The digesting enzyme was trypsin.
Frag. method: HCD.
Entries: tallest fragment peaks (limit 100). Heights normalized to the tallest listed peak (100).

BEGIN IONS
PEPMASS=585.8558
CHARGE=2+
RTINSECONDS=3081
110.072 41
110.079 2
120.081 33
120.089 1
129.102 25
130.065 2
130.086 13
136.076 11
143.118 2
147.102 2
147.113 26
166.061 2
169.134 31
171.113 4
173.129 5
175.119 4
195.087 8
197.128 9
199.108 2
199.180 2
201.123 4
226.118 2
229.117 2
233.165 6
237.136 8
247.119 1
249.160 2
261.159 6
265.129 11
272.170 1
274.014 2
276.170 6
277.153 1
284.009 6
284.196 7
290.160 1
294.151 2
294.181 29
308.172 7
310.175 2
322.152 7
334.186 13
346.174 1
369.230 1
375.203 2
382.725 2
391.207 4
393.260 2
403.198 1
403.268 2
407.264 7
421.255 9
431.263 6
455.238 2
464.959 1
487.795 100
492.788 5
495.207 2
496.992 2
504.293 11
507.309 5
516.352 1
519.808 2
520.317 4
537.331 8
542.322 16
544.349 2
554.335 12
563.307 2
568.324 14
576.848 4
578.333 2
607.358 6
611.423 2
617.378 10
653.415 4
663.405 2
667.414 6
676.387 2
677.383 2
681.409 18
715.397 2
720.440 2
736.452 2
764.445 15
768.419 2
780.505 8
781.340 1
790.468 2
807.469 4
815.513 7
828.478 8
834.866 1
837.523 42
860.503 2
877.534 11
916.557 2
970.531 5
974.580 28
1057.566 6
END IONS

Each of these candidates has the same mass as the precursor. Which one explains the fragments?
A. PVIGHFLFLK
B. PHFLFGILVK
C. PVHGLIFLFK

C (PVHGLIFLFK). In terms of matched b and y ions, the counts are 10 for A, 2 for B and 18 for C.

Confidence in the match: almost certain
Interpreted peaks: [(110.07, "imm(H)"), (120.08, "imm(F)"), (129.10, "y1-H2O"), (130.09, "y1-NH3"), (143.12, "internal GL-CO"), (147.11, "y1"), (169.13, "a2"), (171.11, "internal GL"), (195.09, "internal HG"), (197.13, "b2"), (233.17, "internal IF-CO"), (237.14, "internal VH"), (261.16, "internal IF"), (276.17, "y2-H2O"), (277.15, "y2-NH3"), (284.20, "internal GLI"), (294.18, "y2"), (308.17, "internal HGL"), (334.19, "b3"), (382.73, "b7 2+"), (391.21, "b4"), (407.26, "y3"), (421.26, "internal HGLI"), (431.26, "internal GLIF"), (487.80, "y8 2+"), (504.29, "b5"), (537.33, "y9 2+"), (554.34, "y4"), (576.85, "p-H2O 2+"), (617.38, "b6"), (667.41, "y5"), (736.45, "a7"), (764.45, "b7"), (780.51, "y6"), (837.52, "y7"), (877.53, "b8"), (974.58, "y8")]